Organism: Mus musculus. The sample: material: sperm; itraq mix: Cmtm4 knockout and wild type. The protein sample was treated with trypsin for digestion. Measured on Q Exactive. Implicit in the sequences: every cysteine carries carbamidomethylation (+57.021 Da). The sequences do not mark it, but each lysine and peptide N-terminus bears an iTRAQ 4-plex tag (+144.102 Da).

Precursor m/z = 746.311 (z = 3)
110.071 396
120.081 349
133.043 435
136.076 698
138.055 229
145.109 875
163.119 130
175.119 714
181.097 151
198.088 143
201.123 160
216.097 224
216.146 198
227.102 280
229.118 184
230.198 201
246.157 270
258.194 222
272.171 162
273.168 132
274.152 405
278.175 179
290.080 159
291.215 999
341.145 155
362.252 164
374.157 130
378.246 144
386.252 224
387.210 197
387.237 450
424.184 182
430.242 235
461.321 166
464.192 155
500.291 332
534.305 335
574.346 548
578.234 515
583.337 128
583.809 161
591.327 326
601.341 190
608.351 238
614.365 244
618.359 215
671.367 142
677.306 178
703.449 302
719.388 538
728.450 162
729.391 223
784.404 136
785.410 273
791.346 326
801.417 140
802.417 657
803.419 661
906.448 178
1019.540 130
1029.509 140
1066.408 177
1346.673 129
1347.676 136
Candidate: EIFGQYCECDNVNCER
Posterior probability: 99%
Alternative assignments: n/a
Modifications: only the fixed ones
Theoretical neutral mass: 2235.9105 Da
Matched intensity: 38%
Cleavages seen: 11 of 15
Protein: Integrin beta-2 (Itgb2, P11835)
Protein positions: 529-544
Taxon: Mus musculus
Measured neutral mass: 2235.911 Da
Order taken from the database: Y6-E8, C9-D10, C14-E15
Peak identities:
110.071 396 = n/a
120.081 349 = immonium F
133.043 435 = immonium C(cam)
136.076 698 = immonium Y
138.055 229 = n/a
145.109 875 = whole tag
163.119 130 = n/a
175.119 714 = y1
181.097 151 = n/a
198.088 143 = n/a
201.123 160 = n/a
216.097 224 = n/a
216.146 198 = n/a
227.102 280 = n/a
229.118 184 = n/a
230.198 201 = n/a
246.157 270 = a1
258.194 222 = n/a
272.171 162 = n/a
273.168 132 = n/a
274.152 405 = b1
278.175 179 = n/a
290.080 159 = n/a
291.215 999 = n/a
341.145 155 = n/a
362.252 164 = n/a
374.157 130 = n/a
378.246 144 = n/a
386.252 224 = n/a
387.210 197 = n/a
387.237 450 = b2
424.184 182 = n/a
430.242 235 = n/a
461.321 166 = n/a
464.192 155 = y3
500.291 332 = n/a
534.305 335 = b3
574.346 548 = n/a
578.234 515 = y4
583.337 128 = n/a
583.809 161 = n/a
591.327 326 = b4
601.341 190 = n/a
608.351 238 = n/a
614.365 244 = n/a
618.359 215 = n/a
671.367 142 = n/a
677.306 178 = y5
703.449 302 = n/a
719.388 538 = b5
728.450 162 = n/a
729.391 223 = n/a
784.404 136 = n/a
785.410 273 = n/a
791.346 326 = y6
801.417 140 = n/a
802.417 657 = n/a
803.419 661 = n/a
906.448 178 = n/a
1019.540 130 = n/a
1029.509 140 = n/a
1066.408 177 = y8
1346.673 129 = n/a
1347.676 136 = n/a